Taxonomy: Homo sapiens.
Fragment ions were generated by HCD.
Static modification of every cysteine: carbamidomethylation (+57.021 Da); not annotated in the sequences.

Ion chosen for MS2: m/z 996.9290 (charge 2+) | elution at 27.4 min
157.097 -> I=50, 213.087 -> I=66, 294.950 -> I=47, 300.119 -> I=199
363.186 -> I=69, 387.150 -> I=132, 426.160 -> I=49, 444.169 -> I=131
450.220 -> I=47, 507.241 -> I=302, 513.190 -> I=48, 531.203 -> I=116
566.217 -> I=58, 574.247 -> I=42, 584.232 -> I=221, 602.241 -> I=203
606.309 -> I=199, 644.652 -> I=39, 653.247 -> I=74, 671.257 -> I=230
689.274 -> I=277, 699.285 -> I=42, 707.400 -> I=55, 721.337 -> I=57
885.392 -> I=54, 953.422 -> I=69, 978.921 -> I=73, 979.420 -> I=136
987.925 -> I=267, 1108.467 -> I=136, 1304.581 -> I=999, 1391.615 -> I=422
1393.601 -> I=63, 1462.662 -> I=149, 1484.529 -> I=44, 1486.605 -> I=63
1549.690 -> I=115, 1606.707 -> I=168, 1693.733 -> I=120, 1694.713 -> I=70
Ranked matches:
1. SPDSGSASPVEEEDVGSSEK [firm, 99%]
Molecular formula: C79H125N21O39; Taxon: Homo sapiens; Observed mass: 1991.843 Da; Stretches of unproven order: P2-D3, P9-V10, S18-K20
Annotated peaks: a2+ = 157.10 | int. PD = 213.09 | b3+ = 300.12 | y3+ = 363.19 | b4+ = 387.15 | b5-H2O+ = 426.16 | b5+ = 444.17 | y4+ = 450.22 | y5+ = 507.24 | b6-H2O+ = 513.19 | b6+ = 531.20 | a7+ = 574.25 | b7-H2O+ = 584.23 | b7+ = 602.24 | y6+ = 606.31 | b8-H2O+ = 671.26 | b8+ = 689.27 | int. PVEEED = 699.29 | y7+ = 721.34 | b10+ = 885.39 | y19++ = 953.42 | y9+ = 979.42 | parent-H2O++ = 987.93 | y10+ = 1108.47 | y12+ = 1304.58 | y13+ = 1391.62 | y14+ = 1462.66 | b15+ = 1486.61 | y15+ = 1549.69 | y16+ = 1606.71 | y17+ = 1693.73